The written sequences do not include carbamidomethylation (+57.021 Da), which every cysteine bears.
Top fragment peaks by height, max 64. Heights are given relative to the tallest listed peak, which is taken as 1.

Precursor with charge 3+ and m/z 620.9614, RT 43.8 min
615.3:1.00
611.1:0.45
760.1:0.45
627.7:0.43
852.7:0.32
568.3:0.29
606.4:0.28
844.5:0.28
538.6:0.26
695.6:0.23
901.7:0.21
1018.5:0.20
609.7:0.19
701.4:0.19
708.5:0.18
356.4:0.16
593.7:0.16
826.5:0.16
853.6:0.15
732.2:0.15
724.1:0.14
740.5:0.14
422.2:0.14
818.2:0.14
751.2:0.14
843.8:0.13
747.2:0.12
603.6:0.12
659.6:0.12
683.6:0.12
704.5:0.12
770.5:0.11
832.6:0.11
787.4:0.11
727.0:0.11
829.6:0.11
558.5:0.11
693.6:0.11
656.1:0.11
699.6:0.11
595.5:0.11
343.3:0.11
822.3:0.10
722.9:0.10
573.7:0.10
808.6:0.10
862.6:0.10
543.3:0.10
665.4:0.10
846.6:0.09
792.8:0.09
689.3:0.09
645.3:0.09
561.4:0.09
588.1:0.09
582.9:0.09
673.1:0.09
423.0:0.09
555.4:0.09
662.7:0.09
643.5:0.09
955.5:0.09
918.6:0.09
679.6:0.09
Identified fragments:
m/z 760.1: y(13) 2+
m/z 852.7: y(15) 2+
m/z 543.3: b(5)
m/z 701.4: b(7)
m/z 1018.5: b(10)
m/z 615.3: precursor-H2O 3+
Match: RADSLASSTEMSMYRR
Match probability: 90%
Elemental formula: C74H125N25O27S2; Error: +0.3 ppm; Share of listed intensity explained: 22%; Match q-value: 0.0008; Source protein: Leucine-rich repeat-containing protein 7 isoform X1 (LRRC7, A0A6J0TRK4); Residues: 1048-1063; Taxon: Pogona vitticeps; Measured neutral mass: 1859.862 Da

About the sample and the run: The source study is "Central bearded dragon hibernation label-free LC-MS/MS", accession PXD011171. Sample species: Pogona vitticeps. The proteins had been digested by trypsin. Source instrument: Orbitrap Fusion Lumos. Low-resolution MS/MS; allow 0.5 m/z on fragment masses.